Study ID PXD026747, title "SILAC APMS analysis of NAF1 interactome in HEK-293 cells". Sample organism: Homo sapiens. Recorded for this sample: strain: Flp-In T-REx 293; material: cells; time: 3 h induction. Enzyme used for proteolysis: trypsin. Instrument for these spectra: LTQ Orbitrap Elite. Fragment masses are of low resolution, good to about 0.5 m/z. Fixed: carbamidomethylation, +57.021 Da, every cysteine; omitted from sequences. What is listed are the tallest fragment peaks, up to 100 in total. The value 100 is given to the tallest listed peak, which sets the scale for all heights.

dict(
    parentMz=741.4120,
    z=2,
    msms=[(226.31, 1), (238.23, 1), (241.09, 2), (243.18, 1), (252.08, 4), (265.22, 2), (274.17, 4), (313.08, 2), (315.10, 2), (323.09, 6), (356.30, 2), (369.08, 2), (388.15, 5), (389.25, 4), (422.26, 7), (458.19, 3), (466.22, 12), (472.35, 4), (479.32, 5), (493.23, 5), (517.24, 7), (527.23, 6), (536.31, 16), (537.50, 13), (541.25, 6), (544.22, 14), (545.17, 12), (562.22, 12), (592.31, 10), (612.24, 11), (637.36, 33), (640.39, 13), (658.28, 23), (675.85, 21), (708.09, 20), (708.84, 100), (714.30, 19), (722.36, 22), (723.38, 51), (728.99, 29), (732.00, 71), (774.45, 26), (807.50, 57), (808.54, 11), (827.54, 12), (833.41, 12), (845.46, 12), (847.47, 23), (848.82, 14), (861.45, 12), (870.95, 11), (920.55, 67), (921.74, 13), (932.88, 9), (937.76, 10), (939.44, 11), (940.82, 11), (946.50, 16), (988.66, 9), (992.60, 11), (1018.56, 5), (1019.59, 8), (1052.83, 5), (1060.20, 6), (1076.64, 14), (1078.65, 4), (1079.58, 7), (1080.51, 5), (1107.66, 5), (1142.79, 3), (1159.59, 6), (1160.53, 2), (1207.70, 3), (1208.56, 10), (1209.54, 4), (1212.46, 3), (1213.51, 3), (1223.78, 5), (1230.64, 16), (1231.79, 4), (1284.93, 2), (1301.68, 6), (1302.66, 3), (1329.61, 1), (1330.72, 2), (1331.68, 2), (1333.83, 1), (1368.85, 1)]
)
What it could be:
1) NGSFGVLVATNVAAR[+6.0201] 0.99
Theoretical neutral mass: 1480.8094 Da | Explained intensity: 43% | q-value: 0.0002 | From protein: Nucleolar RNA helicase 2 (DDX21, Q9NR30) | Protein positions: 485-499 | Protein's organism: Homo sapiens | Precursor neutral mass: 1480.809 Da
What each peak is:
b3-H2O 241.09
y2 252.08
y3 323.09
b4-H2O 388.15
y4 422.26
y5 536.31
b6-H2O 544.22
b6 562.22
y6 637.36
b7-NH3 658.28
parent-H2O++ 732.00
b8 774.45
y8 807.50
y8 iso1 808.54
b9 845.46
y9 920.55
y9 iso1 921.74
b10 946.50
y10 1019.59
y11 1076.64
b12 1159.59
b12 iso1 1160.53
y12 1223.78
b13 1230.64
b13 iso1 1231.79
b14 1301.68
b14 iso1 1302.66